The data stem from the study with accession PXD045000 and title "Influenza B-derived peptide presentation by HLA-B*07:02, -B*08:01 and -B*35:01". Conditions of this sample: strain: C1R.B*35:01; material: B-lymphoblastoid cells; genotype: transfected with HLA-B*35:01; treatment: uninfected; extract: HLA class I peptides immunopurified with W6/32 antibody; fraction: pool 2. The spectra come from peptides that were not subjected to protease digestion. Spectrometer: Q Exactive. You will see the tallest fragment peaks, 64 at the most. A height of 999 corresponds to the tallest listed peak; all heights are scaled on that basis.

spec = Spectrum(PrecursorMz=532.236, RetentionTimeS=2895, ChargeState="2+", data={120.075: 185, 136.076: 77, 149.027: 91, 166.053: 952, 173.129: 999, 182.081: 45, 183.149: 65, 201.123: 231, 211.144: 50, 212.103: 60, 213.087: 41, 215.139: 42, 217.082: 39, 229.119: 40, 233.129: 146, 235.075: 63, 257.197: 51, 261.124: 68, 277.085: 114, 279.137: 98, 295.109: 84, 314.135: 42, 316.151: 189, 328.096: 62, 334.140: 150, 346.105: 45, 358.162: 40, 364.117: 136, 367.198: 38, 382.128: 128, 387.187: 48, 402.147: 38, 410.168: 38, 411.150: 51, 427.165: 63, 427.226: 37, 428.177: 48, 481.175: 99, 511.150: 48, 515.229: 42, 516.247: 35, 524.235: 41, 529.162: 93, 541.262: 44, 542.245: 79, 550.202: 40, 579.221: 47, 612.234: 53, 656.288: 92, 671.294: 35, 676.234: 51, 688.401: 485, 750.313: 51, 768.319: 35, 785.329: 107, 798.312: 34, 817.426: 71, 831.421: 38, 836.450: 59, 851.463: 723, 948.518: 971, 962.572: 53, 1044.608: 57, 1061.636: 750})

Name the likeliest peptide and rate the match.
{"NPSELDELM[+15.9949]": 0.99}

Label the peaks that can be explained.
y_1: 166.05
b_7: 785.33
y_2: 279.14
b_6: 656.29
y_2-H2O: 261.12
b_2: 212.10
b_4-NH3: 411.15
b_4: 428.18
b_5: 541.26
y_2-CH4SO: 215.14
b_5-NH3: 524.24
b_4-H2O: 410.17

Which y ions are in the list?
y1 and y2.

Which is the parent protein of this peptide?
Glycine cleavage system H protein, mitochondrial (GCSH, P23434), residues 151 to 159.

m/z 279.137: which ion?
The peak at m/z 279.137 comes from y_2, that is, the last 2 residues (LM), charge 1+.